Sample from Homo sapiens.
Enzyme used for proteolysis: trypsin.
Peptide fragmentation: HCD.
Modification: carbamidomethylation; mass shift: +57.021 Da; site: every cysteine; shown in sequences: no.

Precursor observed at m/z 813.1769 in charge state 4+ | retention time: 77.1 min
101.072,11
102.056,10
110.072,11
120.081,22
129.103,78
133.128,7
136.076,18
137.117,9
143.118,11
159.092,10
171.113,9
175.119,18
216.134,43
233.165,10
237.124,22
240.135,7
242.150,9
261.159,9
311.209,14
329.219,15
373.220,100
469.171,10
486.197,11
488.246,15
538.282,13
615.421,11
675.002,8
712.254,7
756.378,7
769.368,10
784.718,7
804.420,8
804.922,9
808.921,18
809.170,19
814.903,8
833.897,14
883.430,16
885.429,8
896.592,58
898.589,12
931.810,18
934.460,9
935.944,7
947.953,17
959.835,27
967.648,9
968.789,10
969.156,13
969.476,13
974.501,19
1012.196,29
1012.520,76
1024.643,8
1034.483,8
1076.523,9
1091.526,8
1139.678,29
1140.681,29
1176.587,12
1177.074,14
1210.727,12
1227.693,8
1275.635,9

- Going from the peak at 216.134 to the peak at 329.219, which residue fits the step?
  The residue matching the gap of 113.085 is leucine or isoleucine (L/I), residue mass 113.084.

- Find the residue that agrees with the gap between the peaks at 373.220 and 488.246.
  gap=115.026; residue=aspartate (D); residue mass=115.027

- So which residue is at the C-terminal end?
  R, that is, arginine.

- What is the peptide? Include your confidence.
  * SKLQSQLLSLEKEVEEYKNFRPDDPTR (confidence 0.99)

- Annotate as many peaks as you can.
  {"y3": 373.22, "b2": 216.13, "y25+++": 1012.20, "b24+++": 959.84, "F immonium": 120.08, "precursor-NH3++++ isotope": 809.17, "y24+++": 974.50, "Y immonium": 136.08, "y1": 175.12, "precursor-NH3++++": 808.92, "y23+++": 931.81, "y15++": 947.95, "y14++": 883.43, "y4": 488.25, "b3": 329.22, "y13++": 833.90, "b3-H2O": 311.21, "y19++": 1176.59, "Q immonium": 101.07, "E immonium": 102.06, "y12++": 769.37, "internal-LQ": 242.15, "y17++": 1076.52, "b11": 1227.69, "y16+++": 675.00, "y19+++": 784.72}

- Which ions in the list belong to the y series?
  y1, y3, y4, y12, y13, y14, y15, y16, y17, y19, y23, y24 and y25.

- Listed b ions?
  b2, b3, b11 and b24.

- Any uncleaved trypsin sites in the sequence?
  3, located after K2, K12 and K18.

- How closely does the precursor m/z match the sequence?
  The calculated m/z equals 813.1742; accordingly, the error equals +3.3 ppm.